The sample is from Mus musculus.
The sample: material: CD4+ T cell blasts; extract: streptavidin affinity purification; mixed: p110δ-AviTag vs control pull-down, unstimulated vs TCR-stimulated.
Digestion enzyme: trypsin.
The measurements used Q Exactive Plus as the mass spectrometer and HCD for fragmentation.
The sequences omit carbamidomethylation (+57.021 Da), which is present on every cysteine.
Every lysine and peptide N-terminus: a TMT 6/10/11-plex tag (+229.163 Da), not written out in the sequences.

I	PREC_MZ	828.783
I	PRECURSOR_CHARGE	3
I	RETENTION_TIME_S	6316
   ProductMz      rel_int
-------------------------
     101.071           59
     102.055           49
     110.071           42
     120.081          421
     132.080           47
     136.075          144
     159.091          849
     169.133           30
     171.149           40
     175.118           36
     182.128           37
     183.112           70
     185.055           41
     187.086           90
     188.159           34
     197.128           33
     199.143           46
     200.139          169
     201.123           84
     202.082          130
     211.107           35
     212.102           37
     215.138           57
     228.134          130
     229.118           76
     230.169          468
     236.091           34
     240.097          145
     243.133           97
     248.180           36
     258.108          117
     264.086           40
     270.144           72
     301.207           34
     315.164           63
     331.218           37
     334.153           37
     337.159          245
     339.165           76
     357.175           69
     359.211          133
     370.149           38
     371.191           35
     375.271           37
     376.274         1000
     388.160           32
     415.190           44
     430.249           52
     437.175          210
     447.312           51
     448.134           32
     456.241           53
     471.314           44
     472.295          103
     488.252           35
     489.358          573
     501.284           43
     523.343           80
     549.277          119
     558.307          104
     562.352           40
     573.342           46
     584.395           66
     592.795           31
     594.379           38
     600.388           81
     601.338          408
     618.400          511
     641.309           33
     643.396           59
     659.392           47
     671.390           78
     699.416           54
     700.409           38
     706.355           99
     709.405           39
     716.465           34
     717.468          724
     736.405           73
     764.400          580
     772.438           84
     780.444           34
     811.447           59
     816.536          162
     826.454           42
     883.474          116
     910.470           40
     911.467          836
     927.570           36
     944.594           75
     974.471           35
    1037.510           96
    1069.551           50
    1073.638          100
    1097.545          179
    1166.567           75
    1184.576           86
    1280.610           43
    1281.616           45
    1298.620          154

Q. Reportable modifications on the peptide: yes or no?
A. No modifications to list.

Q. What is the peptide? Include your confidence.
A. EIEYFWSNIEQVVEIK [99%]

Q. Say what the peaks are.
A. 376.274 [y1], 489.358 [y2], 618.400 [y3], 717.468 [y4], 816.536 [y5], 944.594 [y6], 1073.638 [y7], 359.211 [b1], 472.295 [b2], 601.338 [b3], 764.400 [b4], 911.467 [b5], 1097.545 [b6], 1184.576 [b7], 1298.620 [b8], 600.388 [y3-H2O], 927.570 [y6-NH3], 1166.567 [b7-H2O], 1280.610 [b8-H2O], 331.218 [a1], 573.342 [a3], 736.405 [a4], 883.474 [a5], 1069.551 [a6], 171.149 [VV-CO internal], 199.143 [VV internal], 200.139 [NI-CO internal], 201.123 [VE-CO internal], 202.082 [SN internal], 211.107 [VE-H2O internal], 215.138 [IE-CO internal], 228.134 [NI internal], 229.118 [VE internal], 240.097 [EQ-H2O internal], 243.133 [IE internal], 258.108 [EQ internal], 315.164 [SNI internal], 334.153 [FW internal], 339.165 [NIE-H2O internal], 357.175 [NIE internal], 370.149 [WSN-H2O internal], 371.191 [IEQ internal], 388.160 [WSN internal], 456.241 [EQVV internal], 101.071 [Imm-Q], 102.055 [Imm-E], 120.081 [Imm-F], 136.075 [Imm-Y], 159.091 [Imm-W], 230.169 [cleaved tag], 1281.616 [b8-H2O isotope]

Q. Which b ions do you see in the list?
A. b1, b2, b3, b4, b5, b6, b7 and b8.

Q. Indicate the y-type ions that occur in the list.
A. y1, y2, y3, y4, y5, y6 and y7.

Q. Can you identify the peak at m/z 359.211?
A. m/z 359.211 corresponds to b1, i.e. the first residue (E), charge 1+.

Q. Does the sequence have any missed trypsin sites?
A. There are none.